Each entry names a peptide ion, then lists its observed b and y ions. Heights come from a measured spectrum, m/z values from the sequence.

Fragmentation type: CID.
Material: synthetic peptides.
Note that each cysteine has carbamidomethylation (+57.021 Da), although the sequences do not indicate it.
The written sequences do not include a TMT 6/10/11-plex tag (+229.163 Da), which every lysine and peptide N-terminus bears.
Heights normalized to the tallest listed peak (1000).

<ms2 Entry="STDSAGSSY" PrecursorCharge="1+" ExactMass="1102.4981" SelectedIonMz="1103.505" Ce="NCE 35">
<mz_array>418.250 533.277 620.309 691.346 748.367 787.310 835.399 922.432</mz_array>
<intensity_array>90 1000 240 420 320 20 420 490</intensity_array>
<assignment>"b2" "b3" "b4" "b5" "b6" "y8" "b7" "b8"</assignment>
</ms2>

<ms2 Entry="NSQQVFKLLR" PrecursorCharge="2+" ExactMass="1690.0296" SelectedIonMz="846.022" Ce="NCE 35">
<mz_array>288.203 344.213 401.287 431.245 559.304 566.874 630.903 645.882 674.419 687.362 702.424 758.545 786.431 905.613 933.499 1004.682 1132.740 1260.799 1290.757 1347.831 1403.841 1516.925</mz_array>
<intensity_array>54 216 135 162 243 54 108 432 162 459 703 1000 378 459 189 324 324 324 216 514 189 729</intensity_array>
<assignment>"y2" "b1" "y3" "b2" "b3" "y7++" "y8++" "b7++" "y9++" "b4" "b8++" "y4" "b5" "y5" "b6" "y6" "y7" "y8" "b7" "y9" "b8" "b9"</assignment>
</ms2>

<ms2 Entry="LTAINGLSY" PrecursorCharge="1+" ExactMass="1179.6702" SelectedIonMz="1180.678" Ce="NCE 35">
<mz_array>343.254 444.302 515.339 628.423 742.466 799.488 838.430 912.572 999.604</mz_array>
<intensity_array>40 120 280 370 350 510 20 1000 690</intensity_array>
<assignment>"b1" "b2" "b3" "b4" "b5" "b6" "y8" "b7" "b8"</assignment>
</ms2>

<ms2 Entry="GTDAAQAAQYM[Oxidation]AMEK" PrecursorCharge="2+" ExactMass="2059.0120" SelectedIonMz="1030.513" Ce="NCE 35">
<mz_array>376.276 503.266 574.303 645.341 707.396 773.399 844.436 915.473 1043.532 1206.595 1216.590 1287.627 1557.760</mz_array>
<intensity_array>167 1000 167 333 167 500 500 333 333 167 167 167 333</intensity_array>
<assignment>"y1" "b3" "b4" "b5" "y4" "b6" "b7" "b8" "b9" "b10" "y8" "y9" "y12"</assignment>
</ms2>

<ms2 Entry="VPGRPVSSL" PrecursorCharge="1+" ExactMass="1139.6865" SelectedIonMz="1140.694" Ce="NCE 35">
<mz_array>329.239 426.291 483.313 502.287 639.414 658.388 715.410 736.467 812.462 835.535 922.567 1009.599</mz_array>
<intensity_array>190 10 50 180 600 70 20 30 1000 110 110 370</intensity_array>
<assignment>"b1" "b2" "b3" "y5" "b4" "y6" "y7" "b5" "y8" "b6" "b7" "b8"</assignment>
</ms2>

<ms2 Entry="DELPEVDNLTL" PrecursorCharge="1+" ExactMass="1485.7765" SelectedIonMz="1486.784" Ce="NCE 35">
<mz_array>474.240 587.324 684.377 813.419 900.467 912.488 1013.551 1027.515 1141.557 1142.594 1254.641 1355.689</mz_array>
<intensity_array>200 400 40 360 120 300 30 1000 430 60 610 290</intensity_array>
<assignment>"b2" "b3" "b4" "b5" "y8" "b6" "y9" "b7" "b8" "y10" "b9" "b10"</assignment>
</ms2>

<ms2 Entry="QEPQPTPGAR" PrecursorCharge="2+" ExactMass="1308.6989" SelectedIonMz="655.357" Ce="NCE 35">
<mz_array>358.229 400.230 487.271 584.324 598.331 712.383 823.442 910.483 952.485 1135.594</mz_array>
<intensity_array>281 125 750 62 156 312 1000 250 156 219</intensity_array>
<assignment>"b1" "y4" "b2" "b3" "y6" "b4" "y8" "b6" "y9" "b9"</assignment>
</ms2>

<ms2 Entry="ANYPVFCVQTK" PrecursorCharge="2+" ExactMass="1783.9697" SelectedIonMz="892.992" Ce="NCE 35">
<mz_array>301.207 376.276 415.250 432.744 477.323 578.314 604.339 605.382 675.366 704.450 774.435 864.481 921.503 1011.549 1081.534 1110.618 1180.602 1207.671 1308.661 1370.734 1409.708 1484.777</mz_array>
<intensity_array>90 390 330 10 190 500 80 200 100 180 260 270 210 330 140 90 240 1000 140 130 110 140</intensity_array>
<assignment>"b1" "y1" "b2" "y5++" "y2" "b3" "y8++" "y3" "b4" "y4" "b5" "y5" "b6" "y6" "b7" "y7" "b8" "y8" "b9" "y9" "b10" "y10"</assignment>
</ms2>

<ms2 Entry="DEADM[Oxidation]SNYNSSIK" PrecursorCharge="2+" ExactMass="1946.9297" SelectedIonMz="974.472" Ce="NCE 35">
<mz_array>345.197 376.276 474.240 489.360 527.790 545.277 571.306 576.392 644.824 660.304 663.424 737.856 777.467 802.377 807.339 894.371 940.530 1008.414 1054.573 1141.605 1171.478 1285.520 1288.641 1372.552 1403.667 1459.584 1474.704 1572.669 1603.747</mz_array>
<intensity_array>220 350 210 70 50 120 20 130 20 1000 100 10 140 150 60 80 170 50 100 110 80 70 520 60 70 50 110 220 160</intensity_array>
<assignment>"b1" "y1" "b2" "y2" "y7++" "b3" "y8++" "y3" "y9++" "b4" "y4" "y11++" "y5" "y12++" "b5" "b6" "y6" "b7" "y7" "y8" "b8" "b9" "y9" "b10" "y10" "b11" "y11" "b12" "y12"</assignment>
</ms2>

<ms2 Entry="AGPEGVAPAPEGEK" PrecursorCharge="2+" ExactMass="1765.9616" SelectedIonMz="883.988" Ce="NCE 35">
<mz_array>301.207 358.229 376.276 455.282 505.318 514.285 562.340 584.324 592.330 641.346 656.851 691.382 705.377 733.888 740.414 788.435 811.451 859.472 908.504 956.525 979.541 1027.562 1076.594 1126.631 1183.652 1205.636 1262.658 1312.695 1391.700 1409.747 1466.769</mz_array>
<intensity_array>70 90 510 30 80 10 300 290 100 260 180 30 40 30 670 730 930 220 60 1000 280 570 20 40 290 180 70 20 270 150 120</intensity_array>
<assignment>"b1" "b2" "y1" "b3" "y2" "y8++" "y3" "b4" "y10++" "b5" "y11++" "y4" "y12++" "y13++" "b6" "y5" "b7" "y6" "b8" "y7" "b9" "y8" "b10" "y9" "y10" "b11" "b12" "y11" "b13" "y12" "y13"</assignment>
</ms2>

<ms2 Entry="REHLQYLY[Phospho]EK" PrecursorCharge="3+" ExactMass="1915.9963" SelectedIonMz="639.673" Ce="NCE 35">
<mz_array>188.642 258.161 326.690 374.678 376.276 383.232 386.271 431.220 447.261 505.318 512.751 515.314 528.793 576.781 585.335 633.323 652.373 701.852 706.850 748.348 765.457 766.373 771.371 861.432 893.515 1024.495 1056.579 1169.663 1265.638</mz_array>
<intensity_array>10 30 230 80 600 210 140 80 1000 380 110 470 570 260 830 310 100 190 270 460 130 60 300 410 130 340 40 10 30</intensity_array>
<assignment>"y1++" "b2++" "b3++" "y3++" "y1" "b4++" "b1" "y4++" "b5++" "y2" "y5++" "b2" "b6++" "y6++" "b7++" "y7++" "b3" "y8++" "b8++" "y3" "b4" "y9++" "b9++" "y4" "b5" "y5" "b6" "b7" "y7"</assignment>
</ms2>

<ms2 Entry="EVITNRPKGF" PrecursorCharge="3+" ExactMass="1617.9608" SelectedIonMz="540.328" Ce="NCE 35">
<mz_array>166.086 223.108 339.213 359.213 417.263 458.281 471.782 474.285 520.309 524.809 571.365 580.366 581.351 630.885 672.413 677.418 727.448 786.456 942.557 1048.610</mz_array>
<intensity_array>20 30 90 230 50 390 630 70 210 150 430 70 180 590 210 1000 20 80 20 20</intensity_array>
<assignment>"y1" "y2" "y4++" "b1" "y5++" "b2" "b6++" "y6++" "b7++" "y7++" "b3" "y3" "y8++" "y9++" "b4" "y4" "b9++" "b5" "b6" "y7"</assignment>
</ms2>